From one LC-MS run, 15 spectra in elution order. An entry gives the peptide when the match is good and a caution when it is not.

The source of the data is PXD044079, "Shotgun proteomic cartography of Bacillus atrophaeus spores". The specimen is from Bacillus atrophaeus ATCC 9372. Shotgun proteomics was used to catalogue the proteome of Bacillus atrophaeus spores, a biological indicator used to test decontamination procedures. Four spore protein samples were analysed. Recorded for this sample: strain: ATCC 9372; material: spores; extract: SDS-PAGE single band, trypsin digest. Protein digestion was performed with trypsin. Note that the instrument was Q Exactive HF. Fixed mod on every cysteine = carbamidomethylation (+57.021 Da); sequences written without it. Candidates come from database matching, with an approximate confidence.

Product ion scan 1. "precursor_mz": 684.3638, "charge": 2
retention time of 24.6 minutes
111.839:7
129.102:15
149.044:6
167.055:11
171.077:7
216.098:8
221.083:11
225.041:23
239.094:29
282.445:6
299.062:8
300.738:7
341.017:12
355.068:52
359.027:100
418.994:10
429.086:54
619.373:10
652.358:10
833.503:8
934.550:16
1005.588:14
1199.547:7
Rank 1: NTM[+15.9949]ATTLSGTVKK 90%
Matched peaks:
111.839:7 unknown
129.102:15 y1-H2O
149.044:6 unknown
167.055:11 unknown
171.077:7 unknown
216.098:8 b2
221.083:11 unknown
225.041:23 unknown
239.094:29 unknown
282.445:6 unknown
299.062:8 unknown
300.738:7 unknown
341.017:12 unknown
355.068:52 unknown
359.027:100 unknown
418.994:10 unknown
429.086:54 unknown
619.373:10 y6
652.358:10 prec-CH4SO^2+
833.503:8 y8
934.550:16 y9
1005.588:14 y10
1199.547:7 unknown

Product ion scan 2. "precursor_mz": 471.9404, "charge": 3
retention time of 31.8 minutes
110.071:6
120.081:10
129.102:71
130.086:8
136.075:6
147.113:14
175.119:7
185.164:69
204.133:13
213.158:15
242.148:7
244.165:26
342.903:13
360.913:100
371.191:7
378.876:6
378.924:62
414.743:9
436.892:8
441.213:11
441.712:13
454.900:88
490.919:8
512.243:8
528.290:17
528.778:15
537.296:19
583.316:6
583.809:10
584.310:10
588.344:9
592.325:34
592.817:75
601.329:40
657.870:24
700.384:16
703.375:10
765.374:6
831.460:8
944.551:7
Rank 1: VIQELKDREVGK 99%
Matched peaks:
110.071:6 unknown
120.081:10 unknown
129.102:71 y1-H2O
130.086:8 y1-NH3
136.075:6 unknown
147.113:14 y1
175.119:7 unknown
185.164:69 a2
204.133:13 y2
213.158:15 b2
242.148:7 int IQ
244.165:26 unknown
342.903:13 unknown
360.913:100 unknown
371.191:7 int IQE
378.876:6 unknown
378.924:62 unknown
414.743:9 unknown
436.892:8 unknown
441.213:11 unknown
441.712:13 unknown
454.900:88 unknown
490.919:8 unknown
512.243:8 unknown
528.290:17 y9-H2O^2+
528.778:15 y9-NH3^2+
537.296:19 y9^2+
583.316:6 unknown
583.809:10 unknown
584.310:10 unknown
588.344:9 y5
592.325:34 y10-H2O^2+
592.817:75 y10-NH3^2+
601.329:40 y10^2+
657.870:24 y11^2+
700.384:16 unknown
703.375:10 y6
765.374:6 unknown
831.460:8 y7
944.551:7 y8

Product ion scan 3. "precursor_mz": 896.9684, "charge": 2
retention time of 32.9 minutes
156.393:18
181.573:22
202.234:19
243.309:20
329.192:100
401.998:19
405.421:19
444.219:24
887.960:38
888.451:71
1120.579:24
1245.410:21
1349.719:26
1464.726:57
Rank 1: IPQPIRGDKGATDDGPR 60%
Matched peaks:
156.393:18 unknown
181.573:22 unknown
202.234:19 unknown
243.309:20 unknown
329.192:100 y3
401.998:19 unknown
405.421:19 unknown
444.219:24 y4
887.960:38 prec-H2O^2+
888.451:71 prec-NH3^2+
1120.579:24 unknown
1245.410:21 unknown
1349.719:26 b13
1464.726:57 b14

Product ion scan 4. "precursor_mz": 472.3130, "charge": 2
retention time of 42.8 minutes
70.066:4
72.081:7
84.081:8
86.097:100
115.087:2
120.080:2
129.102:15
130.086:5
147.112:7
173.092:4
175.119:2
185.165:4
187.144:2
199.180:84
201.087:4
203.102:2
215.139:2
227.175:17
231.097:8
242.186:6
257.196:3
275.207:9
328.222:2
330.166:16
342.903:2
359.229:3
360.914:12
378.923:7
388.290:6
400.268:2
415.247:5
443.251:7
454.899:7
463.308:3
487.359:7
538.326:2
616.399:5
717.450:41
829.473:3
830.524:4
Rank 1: LITEVIKK 99%
Matched peaks:
70.066:4 unknown
72.081:7 immonium V
84.081:8 immonium K-NH3
86.097:100 immonium L/I
115.087:2 unknown
120.080:2 unknown
129.102:15 y1-H2O
130.086:5 y1-NH3
147.112:7 y1
173.092:4 unknown
175.119:2 unknown
185.165:4 unknown
187.144:2 int IT-CO
199.180:84 a2
201.087:4 unknown
203.102:2 int TE-CO
215.139:2 int IT
227.175:17 b2
231.097:8 int TE
242.186:6 int IK
257.196:3 y2-H2O
275.207:9 y2
328.222:2 b3
330.166:16 int TEV
342.903:2 unknown
359.229:3 y6^2+
360.914:12 unknown
378.923:7 unknown
388.290:6 y3
400.268:2 unknown
415.247:5 unknown
443.251:7 int ITEV
454.899:7 unknown
463.308:3 prec-H2O^2+
487.359:7 y4
538.326:2 b5-H2O
616.399:5 y5
717.450:41 y6
829.473:3 unknown
830.524:4 y7

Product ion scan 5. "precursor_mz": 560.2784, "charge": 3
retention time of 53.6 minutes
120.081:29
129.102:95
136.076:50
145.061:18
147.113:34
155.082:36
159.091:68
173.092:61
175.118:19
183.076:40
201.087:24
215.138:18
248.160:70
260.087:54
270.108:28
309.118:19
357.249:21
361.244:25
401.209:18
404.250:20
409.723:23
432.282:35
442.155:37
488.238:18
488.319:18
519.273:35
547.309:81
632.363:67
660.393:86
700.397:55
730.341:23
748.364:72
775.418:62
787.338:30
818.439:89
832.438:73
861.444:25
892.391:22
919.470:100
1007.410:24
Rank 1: HHNVYNVDPDLVTR 90%
Matched peaks:
120.081:29 unknown
129.102:95 unknown
136.076:50 immonium Y
145.061:18 unknown
147.113:34 unknown
155.082:36 unknown
159.091:68 unknown
173.092:61 unknown
175.118:19 y1
183.076:40 unknown
201.087:24 unknown
215.138:18 unknown
248.160:70 unknown
260.087:54 unknown
270.108:28 unknown
309.118:19 unknown
357.249:21 unknown
361.244:25 unknown
401.209:18 unknown
404.250:20 unknown
409.723:23 unknown
432.282:35 unknown
442.155:37 unknown
488.238:18 b4
488.319:18 y4
519.273:35 unknown
547.309:81 unknown
632.363:67 unknown
660.393:86 unknown
700.397:55 y6
730.341:23 unknown
748.364:72 unknown
775.418:62 unknown
787.338:30 unknown
818.439:89 unknown
832.438:73 unknown
861.444:25 unknown
892.391:22 unknown
919.470:100 unknown
1007.410:24 unknown

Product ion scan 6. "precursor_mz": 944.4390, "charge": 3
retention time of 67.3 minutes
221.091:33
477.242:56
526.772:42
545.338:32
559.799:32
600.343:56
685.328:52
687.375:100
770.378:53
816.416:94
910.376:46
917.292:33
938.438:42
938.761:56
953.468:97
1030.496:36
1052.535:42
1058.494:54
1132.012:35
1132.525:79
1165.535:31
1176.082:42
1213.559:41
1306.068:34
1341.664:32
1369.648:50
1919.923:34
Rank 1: GYGQYFGHSTGHGLGMEVHESPGLSAR 90%
Matched peaks:
221.091:33 b2
477.242:56 y9^2+
526.772:42 y10^2+
545.338:32 unknown
559.799:32 unknown
600.343:56 y6
685.328:52 y13^2+
687.375:100 y7
770.378:53 y15^2+
816.416:94 y8
910.376:46 b8
917.292:33 unknown
938.438:42 prec-H2O^3+
938.761:56 prec-NH3^3+
953.468:97 y9
1030.496:36 unknown
1052.535:42 y10
1058.494:54 y21^2+
1132.012:35 unknown
1132.525:79 unknown
1165.535:31 unknown
1176.082:42 unknown
1213.559:41 y23^2+
1306.068:34 unknown
1341.664:32 unknown
1369.648:50 y13
1919.923:34 unknown

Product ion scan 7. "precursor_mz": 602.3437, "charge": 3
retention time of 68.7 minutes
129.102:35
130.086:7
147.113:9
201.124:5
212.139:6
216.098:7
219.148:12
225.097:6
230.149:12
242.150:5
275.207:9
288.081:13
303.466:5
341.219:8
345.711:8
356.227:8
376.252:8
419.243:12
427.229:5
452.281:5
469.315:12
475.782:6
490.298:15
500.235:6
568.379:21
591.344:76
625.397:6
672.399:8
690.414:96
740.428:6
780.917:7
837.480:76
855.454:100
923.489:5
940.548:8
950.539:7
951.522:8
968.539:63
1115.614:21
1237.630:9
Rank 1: KVQLVGDDLFVTNTKK 99%
Matched peaks:
129.102:35 y1-H2O
130.086:7 y1-NH3
147.113:9 y1
201.124:5 int VT
212.139:6 int TK-H2O
216.098:7 int TN
219.148:12 unknown
225.097:6 unknown
230.149:12 int TK
242.150:5 int QL
275.207:9 y2
288.081:13 int GDD
303.466:5 unknown
341.219:8 int VQL
345.711:8 y6^2+
356.227:8 b3
376.252:8 y3
419.243:12 y7^2+
427.229:5 unknown
452.281:5 b4-NH3
469.315:12 b4
475.782:6 y8^2+
490.298:15 y4
500.235:6 unknown
568.379:21 b5
591.344:76 y5
625.397:6 b6
672.399:8 y6-H2O
690.414:96 y6
740.428:6 b7
780.917:7 y14-NH3^2+
837.480:76 y7
855.454:100 b8
923.489:5 unknown
940.548:8 a9
950.539:7 b9-H2O
951.522:8 b9-NH3
968.539:63 b9
1115.614:21 b10
1237.630:9 y11

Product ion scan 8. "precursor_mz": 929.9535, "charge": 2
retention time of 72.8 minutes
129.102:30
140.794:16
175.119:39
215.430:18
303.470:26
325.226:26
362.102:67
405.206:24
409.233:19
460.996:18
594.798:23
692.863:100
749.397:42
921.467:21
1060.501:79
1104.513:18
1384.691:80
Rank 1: DMDIPVKHDEIYVER 90%
Matched peaks:
129.102:30 unknown
140.794:16 unknown
175.119:39 y1
215.430:18 unknown
303.470:26 unknown
325.226:26 unknown
362.102:67 b3
405.206:24 unknown
409.233:19 unknown
460.996:18 unknown
594.798:23 y9^2+
692.863:100 y11^2+
749.397:42 y12^2+
921.467:21 unknown
1060.501:79 y8
1104.513:18 unknown
1384.691:80 unknown

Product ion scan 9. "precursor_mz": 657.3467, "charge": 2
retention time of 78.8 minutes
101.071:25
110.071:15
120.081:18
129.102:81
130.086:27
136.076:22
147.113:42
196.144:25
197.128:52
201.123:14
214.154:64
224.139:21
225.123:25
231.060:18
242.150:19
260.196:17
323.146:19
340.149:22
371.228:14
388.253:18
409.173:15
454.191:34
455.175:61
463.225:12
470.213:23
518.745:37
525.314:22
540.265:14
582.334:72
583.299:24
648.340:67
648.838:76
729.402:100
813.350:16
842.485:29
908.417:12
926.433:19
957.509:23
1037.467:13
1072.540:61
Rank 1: QLDDIFGHQIK 99%
Matched peaks:
101.071:25 a1
110.071:15 immonium H
120.081:18 immonium F
129.102:81 y1-H2O
130.086:27 y1-NH3
136.076:22 unknown
147.113:42 y1
196.144:25 unknown
197.128:52 unknown
201.123:14 unknown
214.154:64 a2
224.139:21 b2-H2O
225.123:25 b2-NH3
231.060:18 int DD
242.150:19 b2
260.196:17 y2
323.146:19 int GHQ
340.149:22 b3-NH3
371.228:14 y3-NH3
388.253:18 y3
409.173:15 unknown
454.191:34 b4-H2O
455.175:61 b4-NH3
463.225:12 unknown
470.213:23 int FGHQ
518.745:37 b9-H2O^2+
525.314:22 y4
540.265:14 unknown
582.334:72 y5
583.299:24 unknown
648.340:67 prec-H2O^2+
648.838:76 prec-H2O^2+ iso1
729.402:100 y6
813.350:16 unknown
842.485:29 y7
908.417:12 b8-H2O
926.433:19 b8
957.509:23 y8
1037.467:13 b9-NH3
1072.540:61 y9

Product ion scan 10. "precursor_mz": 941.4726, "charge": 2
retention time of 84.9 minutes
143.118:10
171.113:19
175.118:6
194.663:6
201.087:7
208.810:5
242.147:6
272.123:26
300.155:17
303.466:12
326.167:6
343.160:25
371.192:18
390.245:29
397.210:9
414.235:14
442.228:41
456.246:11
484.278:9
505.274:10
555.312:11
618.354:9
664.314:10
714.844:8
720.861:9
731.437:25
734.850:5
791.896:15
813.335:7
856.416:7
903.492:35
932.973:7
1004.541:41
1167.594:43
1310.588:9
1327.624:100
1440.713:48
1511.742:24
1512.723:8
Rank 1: VAEAAICYTGDILDKSR 99%
Matched peaks:
143.118:10 a2
171.113:19 b2
175.118:6 y1
194.663:6 unknown
201.087:7 int AE
208.810:5 unknown
242.147:6 unknown
272.123:26 int AEA
300.155:17 b3
303.466:12 unknown
326.167:6 unknown
343.160:25 int AEAA
371.192:18 b4
390.245:29 y3
397.210:9 unknown
414.235:14 a5
442.228:41 b5
456.246:11 unknown
484.278:9 unknown
505.274:10 y4
555.312:11 b6
618.354:9 y5
664.314:10 y11^2+
714.844:8 unknown
720.861:9 y12^2+
731.437:25 y6
734.850:5 unknown
791.896:15 y14^2+
813.335:7 unknown
856.416:7 y15^2+
903.492:35 y8
932.973:7 prec-NH3^2+
1004.541:41 y9
1167.594:43 y10
1310.588:9 y11-NH3
1327.624:100 y11
1440.713:48 y12
1511.742:24 y13
1512.723:8 unknown

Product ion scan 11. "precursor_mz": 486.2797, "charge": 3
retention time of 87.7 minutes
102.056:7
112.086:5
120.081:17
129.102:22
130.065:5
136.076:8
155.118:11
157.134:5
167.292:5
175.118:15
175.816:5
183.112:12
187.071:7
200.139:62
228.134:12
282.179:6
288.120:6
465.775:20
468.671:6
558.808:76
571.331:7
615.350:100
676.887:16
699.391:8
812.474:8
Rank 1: NLIGETIQSIGRR 90%
Matched peaks:
102.056:7 immonium E
112.086:5 immonium R-NH3
120.081:17 unknown
129.102:22 unknown
130.065:5 unknown
136.076:8 unknown
155.118:11 unknown
157.134:5 unknown
167.292:5 unknown
175.118:15 y1
175.816:5 unknown
183.112:12 unknown
187.071:7 int GE
200.139:62 a2
228.134:12 b2
282.179:6 unknown
288.120:6 int GET
465.775:20 y8^2+
468.671:6 unknown
558.808:76 y10^2+
571.331:7 y5-NH3
615.350:100 y11^2+
676.887:16 unknown
699.391:8 y6-NH3
812.474:8 y7-NH3

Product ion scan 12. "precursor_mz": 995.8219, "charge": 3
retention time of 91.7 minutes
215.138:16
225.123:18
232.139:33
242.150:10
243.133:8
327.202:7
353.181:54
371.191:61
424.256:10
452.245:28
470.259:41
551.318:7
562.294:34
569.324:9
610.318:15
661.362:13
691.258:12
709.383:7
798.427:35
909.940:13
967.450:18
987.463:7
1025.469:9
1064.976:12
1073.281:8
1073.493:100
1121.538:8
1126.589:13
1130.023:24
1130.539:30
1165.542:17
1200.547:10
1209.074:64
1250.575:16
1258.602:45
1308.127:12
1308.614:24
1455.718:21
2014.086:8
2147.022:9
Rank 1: EIQVVSALPDDFTDNSQGSAIHVSKDGR 99%
Matched peaks:
215.138:16 a2
225.123:18 b2-H2O
232.139:33 y2
242.150:10 int IQ
243.133:8 b2
327.202:7 int QVV
353.181:54 b3-H2O
371.191:61 b3
424.256:10 unknown
452.245:28 b4-H2O
470.259:41 b4
551.318:7 b5-H2O
562.294:34 y5
569.324:9 b5
610.318:15 unknown
661.362:13 y6
691.258:12 int PDDFTD
709.383:7 b7-H2O
798.427:35 y7
909.940:13 y17^2+
967.450:18 y18^2+
987.463:7 unknown
1025.469:9 unknown
1064.976:12 y20-NH3^2+
1073.281:8 unknown
1073.493:100 y20^2+
1121.538:8 y21-NH3^2+
1126.589:13 y11
1130.023:24 y21^2+
1130.539:30 unknown
1165.542:17 y22^2+
1200.547:10 y23-NH3^2+
1209.074:64 y23^2+
1250.575:16 unknown
1258.602:45 y24^2+
1308.127:12 y25^2+
1308.614:24 unknown
1455.718:21 y14
2014.086:8 unknown
2147.022:9 unknown

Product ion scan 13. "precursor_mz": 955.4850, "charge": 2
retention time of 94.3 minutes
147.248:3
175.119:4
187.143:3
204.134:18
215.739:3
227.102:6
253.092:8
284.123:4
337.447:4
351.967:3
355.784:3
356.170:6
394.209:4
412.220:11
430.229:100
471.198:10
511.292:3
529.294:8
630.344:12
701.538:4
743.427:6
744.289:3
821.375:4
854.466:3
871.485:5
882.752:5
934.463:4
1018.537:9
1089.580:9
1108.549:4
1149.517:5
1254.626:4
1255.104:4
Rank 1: LTNGGTNYAFQITVPEGK 90%
Matched peaks:
147.248:3 unknown
175.119:4 unknown
187.143:3 a2
204.134:18 y2
215.739:3 unknown
227.102:6 int PE
253.092:8 unknown
284.123:4 int PEG
337.447:4 unknown
351.967:3 unknown
355.784:3 unknown
356.170:6 unknown
394.209:4 unknown
412.220:11 y4-H2O
430.229:100 y4
471.198:10 unknown
511.292:3 y5-H2O
529.294:8 y5
630.344:12 y6
701.538:4 unknown
743.427:6 y7
744.289:3 unknown
821.375:4 b8
854.466:3 y8-NH3
871.485:5 y8
882.752:5 unknown
934.463:4 unknown
1018.537:9 unknown
1089.580:9 y10
1108.549:4 unknown
1149.517:5 b11-H2O
1254.626:4 unknown
1255.104:4 unknown

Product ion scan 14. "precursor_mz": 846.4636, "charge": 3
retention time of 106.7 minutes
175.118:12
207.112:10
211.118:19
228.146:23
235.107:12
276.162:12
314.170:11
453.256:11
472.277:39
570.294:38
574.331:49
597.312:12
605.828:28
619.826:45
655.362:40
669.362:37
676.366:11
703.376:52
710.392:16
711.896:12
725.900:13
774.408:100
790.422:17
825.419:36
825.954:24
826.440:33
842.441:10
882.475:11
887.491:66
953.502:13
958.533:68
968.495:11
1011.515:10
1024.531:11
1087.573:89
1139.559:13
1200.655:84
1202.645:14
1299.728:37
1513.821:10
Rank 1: ARPQSGLDKADVVIEALAEGQITR 99%
Matched peaks:
175.118:12 y1
207.112:10 unknown
211.118:19 b2-NH3
228.146:23 b2
235.107:12 unknown
276.162:12 y2
314.170:11 int DVV
453.256:11 b4
472.277:39 unknown
570.294:38 b11^2+
574.331:49 y5
597.312:12 b6
605.828:28 unknown
619.826:45 b12^2+
655.362:40 unknown
669.362:37 b13^2+
676.366:11 unknown
703.376:52 y6
710.392:16 b7
711.896:12 unknown
725.900:13 b14^2+
774.408:100 y7
790.422:17 b15^2+
825.419:36 b8
825.954:24 b16^2+
826.440:33 unknown
842.441:10 unknown
882.475:11 b17^2+
887.491:66 y8
953.502:13 b9
958.533:68 y9
968.495:11 unknown
1011.515:10 unknown
1024.531:11 unknown
1087.573:89 y10
1139.559:13 b11
1200.655:84 y11
1202.645:14 unknown
1299.728:37 y12
1513.821:10 y14

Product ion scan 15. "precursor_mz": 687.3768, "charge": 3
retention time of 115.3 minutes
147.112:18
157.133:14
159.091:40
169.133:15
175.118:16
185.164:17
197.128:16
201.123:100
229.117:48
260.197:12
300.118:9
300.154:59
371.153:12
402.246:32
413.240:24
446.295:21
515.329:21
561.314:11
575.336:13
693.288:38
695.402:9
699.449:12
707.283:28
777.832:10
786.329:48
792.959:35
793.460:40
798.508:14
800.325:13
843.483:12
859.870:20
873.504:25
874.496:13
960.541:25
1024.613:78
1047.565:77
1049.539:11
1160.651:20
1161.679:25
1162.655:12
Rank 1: DIALVTDTAISSGQLESVIK 99%
Matched peaks:
147.112:18 y1
157.133:14 unknown
159.091:40 unknown
169.133:15 unknown
175.118:16 unknown
185.164:17 unknown
197.128:16 unknown
201.123:100 a2
229.117:48 b2
260.197:12 y2
300.118:9 unknown
300.154:59 b3
371.153:12 unknown
402.246:32 unknown
413.240:24 b4
446.295:21 y4
515.329:21 unknown
561.314:11 unknown
575.336:13 y5
693.288:38 unknown
695.402:9 unknown
699.449:12 unknown
707.283:28 unknown
777.832:10 unknown
786.329:48 unknown
792.959:35 unknown
793.460:40 unknown
798.508:14 unknown
800.325:13 unknown
843.483:12 unknown
859.870:20 unknown
873.504:25 y8
874.496:13 unknown
960.541:25 y9
1024.613:78 unknown
1047.565:77 y10
1049.539:11 unknown
1160.651:20 y11
1161.679:25 unknown
1162.655:12 unknown